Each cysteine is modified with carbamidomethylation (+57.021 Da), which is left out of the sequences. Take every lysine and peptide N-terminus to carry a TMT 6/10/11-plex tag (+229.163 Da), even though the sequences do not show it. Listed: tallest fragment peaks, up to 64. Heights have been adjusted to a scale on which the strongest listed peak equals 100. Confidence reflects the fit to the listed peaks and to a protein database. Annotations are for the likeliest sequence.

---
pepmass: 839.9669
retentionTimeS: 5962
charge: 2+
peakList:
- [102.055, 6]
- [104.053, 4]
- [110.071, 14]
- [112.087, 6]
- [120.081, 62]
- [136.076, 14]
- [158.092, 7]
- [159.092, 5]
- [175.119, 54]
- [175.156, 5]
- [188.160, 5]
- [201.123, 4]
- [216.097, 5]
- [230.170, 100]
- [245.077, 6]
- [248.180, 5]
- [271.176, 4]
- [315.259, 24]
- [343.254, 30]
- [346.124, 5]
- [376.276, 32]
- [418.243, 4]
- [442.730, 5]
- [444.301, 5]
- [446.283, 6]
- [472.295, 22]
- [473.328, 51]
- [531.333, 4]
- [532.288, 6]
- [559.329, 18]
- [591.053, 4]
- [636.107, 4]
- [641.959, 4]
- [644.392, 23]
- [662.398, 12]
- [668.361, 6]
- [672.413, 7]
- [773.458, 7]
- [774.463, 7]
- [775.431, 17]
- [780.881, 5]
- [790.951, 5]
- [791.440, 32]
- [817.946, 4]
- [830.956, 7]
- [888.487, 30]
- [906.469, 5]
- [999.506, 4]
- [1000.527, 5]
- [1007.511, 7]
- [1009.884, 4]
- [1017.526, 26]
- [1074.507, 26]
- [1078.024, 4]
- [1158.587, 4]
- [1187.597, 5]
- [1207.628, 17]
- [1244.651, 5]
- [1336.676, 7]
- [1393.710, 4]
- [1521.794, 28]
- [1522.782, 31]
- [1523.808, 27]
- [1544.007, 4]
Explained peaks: 175.119: y1 | 662.398: y5 | 791.440: y6 | 906.469: y7 | 1007.511: y8 | 1207.628: y10 | 1336.676: y11 | 343.254: b1 | 472.295: b2 | 559.329: b3 | 672.413: b4 | 773.458: b5 | 888.487: b6 | 1017.526: b7 | 1244.651: b9 | 158.092: y1-NH3 | 271.176: y2-NH3 | 418.243: y3-NH3 | 532.288: y4-NH3 | 315.259: a1 | 444.301: a2 | 531.333: a3 | 830.956: prec-H2O^2 | 201.123: internal SL | 245.077: internal DE | 346.124: internal TDE | 102.055: immonium E | 112.087: immonium R-NH3 | 120.081: immonium F | 230.170: tag ion
ID: LESLTDEINFLR [high, 99%]
PTMs: only the fixed ones; Matched intensity: 59%; Bonds covered: 9 of 11; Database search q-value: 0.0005; Protein: Keratin 8 (krt8, I3JRI8)

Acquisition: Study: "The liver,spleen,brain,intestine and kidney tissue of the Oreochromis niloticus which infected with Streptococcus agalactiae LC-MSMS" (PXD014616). The biological material was derived from Oreochromis niloticus niloticus. The sample: fraction: 10. Proteolysis: trypsin. These are HCD spectra acquired on Q Exactive.